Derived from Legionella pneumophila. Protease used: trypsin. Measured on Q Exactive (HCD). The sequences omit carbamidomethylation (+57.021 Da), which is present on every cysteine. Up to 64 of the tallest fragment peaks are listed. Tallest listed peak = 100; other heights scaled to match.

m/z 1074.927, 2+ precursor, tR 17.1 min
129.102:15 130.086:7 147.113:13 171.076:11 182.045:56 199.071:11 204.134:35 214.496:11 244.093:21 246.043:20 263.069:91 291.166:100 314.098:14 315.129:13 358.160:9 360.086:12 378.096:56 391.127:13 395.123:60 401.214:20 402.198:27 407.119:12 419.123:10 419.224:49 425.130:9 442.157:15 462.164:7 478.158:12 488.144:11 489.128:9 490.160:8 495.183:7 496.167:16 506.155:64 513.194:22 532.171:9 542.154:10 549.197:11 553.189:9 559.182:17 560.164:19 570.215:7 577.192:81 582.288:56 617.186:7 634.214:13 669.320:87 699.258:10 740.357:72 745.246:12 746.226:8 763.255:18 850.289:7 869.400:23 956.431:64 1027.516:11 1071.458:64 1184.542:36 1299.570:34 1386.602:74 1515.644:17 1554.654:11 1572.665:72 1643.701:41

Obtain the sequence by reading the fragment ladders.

The precursor is at m/z 1074.927, its charge is 2+, and its neutral mass is 2147.839 Da.

y series read C-terminus first; origin at water plus a proton (19.018):
y1 147.113: +128.095 = K
y2 204.134: +57.021 = G
y3 291.166: +87.032 = S
y4 419.224: +128.058 = Q
y5 582.288: +163.064 = Y
y6 669.320: +87.032 = S
y7 740.357: +71.037 = A
y8 869.400: +129.043 = E
y9 956.431: +87.031 = S
y10 1071.458: +115.027 = D
y11 1184.542: +113.084 = L/I
y12 1299.570: +115.028 = D
y13 1386.602: +87.032 = S
y14 1515.644: +129.042 = E
y15 1572.665: +57.021 = G
y16 1643.701: +71.036 = A
End of the y ladder to MH+: 505.15 = an unassigned stretch

b series (read from the N-terminus; start 1.007, a proton):
b2 263.069: +262.062 = maybe D + M(+15.99), or M + M; order not shown
b3 378.096: +115.027 = D
b4 506.155: +128.059 = Q
b5 577.192: +71.037 = A
b6 634.214: +57.022 = G
b7 763.255: +129.041 = E
b8 850.289: +87.034 = S

Combined: [gap 262.062]DQAGESDLDSEASYQSGK. These steps give only the mass of each gap. I and L are not distinguished.

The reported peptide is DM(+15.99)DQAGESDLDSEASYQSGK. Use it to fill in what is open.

262.062 = DM(+15.99) (calculated 262.062)
The whole peptide comes to 2147.844 Da, against 2147.839 measured.

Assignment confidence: 0.99
Fragment matches: 147.113 = y(1) | 204.134 = y(2) | 291.166 = y(3) | 419.224 = y(4) | 582.288 = y(5) | 669.320 = y(6) | 740.357 = y(7) | 869.400 = y(8) | 956.431 = y(9) | 1071.458 = y(10) | 1184.542 = y(11) | 1299.570 = y(12) | 1386.602 = y(13) | 1515.644 = y(14) | 1572.665 = y(15) | 1643.701 = y(16) | 263.069 = b(2) | 378.096 = b(3) | 506.155 = b(4) | 577.192 = b(5) | 634.214 = b(6) | 763.255 = b(7) | 850.289 = b(8) | 129.102 = y(1)-H2O | 130.086 = y(1)-NH3 | 401.214 = y(4)-H2O | 402.198 = y(4)-NH3 | 1554.654 = y(15)-H2O | 199.071 = b(2)-CH4SO | 314.098 = b(3)-CH4SO | 360.086 = b(3)-H2O | 442.157 = b(4)-CH4SO | 488.144 = b(4)-H2O | 489.128 = b(4)-NH3 | 513.194 = b(5)-CH4SO | 559.182 = b(5)-H2O | 560.164 = b(5)-NH3 | 570.215 = b(6)-CH4SO | 617.186 = b(6)-NH3 | 699.258 = b(7)-CH4SO | 745.246 = b(7)-H2O | 746.226 = b(7)-NH3 | 478.158 = a(4) | 549.197 = a(5) | 244.093 = internal DQ | 315.129 = internal DQA | 391.127 = internal M(+15.99)DQ | 462.164 = internal M(+15.99)DQA